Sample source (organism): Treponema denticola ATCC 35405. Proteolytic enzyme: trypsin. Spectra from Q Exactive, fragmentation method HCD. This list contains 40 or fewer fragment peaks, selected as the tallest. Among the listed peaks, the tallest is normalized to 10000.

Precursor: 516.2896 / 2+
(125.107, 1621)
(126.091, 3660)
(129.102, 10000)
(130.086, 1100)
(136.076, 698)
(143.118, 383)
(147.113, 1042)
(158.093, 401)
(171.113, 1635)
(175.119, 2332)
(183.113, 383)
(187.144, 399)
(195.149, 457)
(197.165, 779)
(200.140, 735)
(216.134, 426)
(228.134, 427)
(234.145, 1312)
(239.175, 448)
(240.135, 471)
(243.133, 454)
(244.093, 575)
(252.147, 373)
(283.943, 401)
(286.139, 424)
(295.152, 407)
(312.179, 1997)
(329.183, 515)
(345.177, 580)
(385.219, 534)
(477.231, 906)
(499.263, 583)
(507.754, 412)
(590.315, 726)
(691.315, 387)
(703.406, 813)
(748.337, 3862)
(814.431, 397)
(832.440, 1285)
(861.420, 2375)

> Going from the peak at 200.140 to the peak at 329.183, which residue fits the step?
The residue mass of glutamate (E) is 129.043, which matches the gap of 129.043.

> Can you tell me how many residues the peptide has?
It contains 9 residues.

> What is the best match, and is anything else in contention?
AKELLNESK (99%)

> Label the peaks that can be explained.
129.102 -> y1-18 | 130.086 -> y1-17 | 147.113 -> y1 | 183.113 -> b2-17 | 200.140 -> b2 | 216.134 -> y2-18 | 234.145 -> y2 | 329.183 -> b3 | 345.177 -> y3-18 | 477.231 -> y4 | 590.315 -> y5 | 814.431 -> y7-18 | 832.440 -> y7